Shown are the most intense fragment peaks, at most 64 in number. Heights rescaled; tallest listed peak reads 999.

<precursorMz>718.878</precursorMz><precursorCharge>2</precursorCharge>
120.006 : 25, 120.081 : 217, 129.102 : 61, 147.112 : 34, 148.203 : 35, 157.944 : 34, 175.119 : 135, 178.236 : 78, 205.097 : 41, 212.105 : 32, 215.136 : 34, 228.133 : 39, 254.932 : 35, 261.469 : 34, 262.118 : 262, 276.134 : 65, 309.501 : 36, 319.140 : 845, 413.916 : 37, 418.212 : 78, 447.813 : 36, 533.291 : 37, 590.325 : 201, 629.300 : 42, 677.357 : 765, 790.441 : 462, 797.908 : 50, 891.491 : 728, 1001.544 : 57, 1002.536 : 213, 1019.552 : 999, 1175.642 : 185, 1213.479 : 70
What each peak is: 120.081 is immonium F, 175.119 is y1, 205.097 is internal-FG, 228.133 is internal-VQ, 262.118 is b2, 319.140 is b3, 418.212 is b4, 590.325 is y6, 629.300 is b6-H2O, 677.357 is y7, 790.441 is y8, 891.491 is y9, 1001.544 is y10-H2O, 1019.552 is y10, 1175.642 is y12
Candidate: (carb)-AFGVQTLSGTGSLR
ID confidence: 0.85
Runners-up: -
Chemical formula: C61H101N19O21; Calculated mass: 1435.7419 Da; Intensity explained: 84%; Backbone bonds with an ion: 8 of 13; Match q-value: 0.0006; Precursor neutral mass: 1435.741 Da

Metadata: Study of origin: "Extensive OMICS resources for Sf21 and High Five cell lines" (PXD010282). Species listed for the study: Spodoptera frugiperda and Trichoplusia ni. Experimental condition: strain: High Five; material: cells; extract: tryptic peptides, high pH reversed-phase prefractionated; method: MaxQuant Andromeda peak list, HCD FTMS. Proteolysis was carried out with trypsin. Peaks come from MaxQuant's processed lists, in which most multiply charged fragments are given as 1+.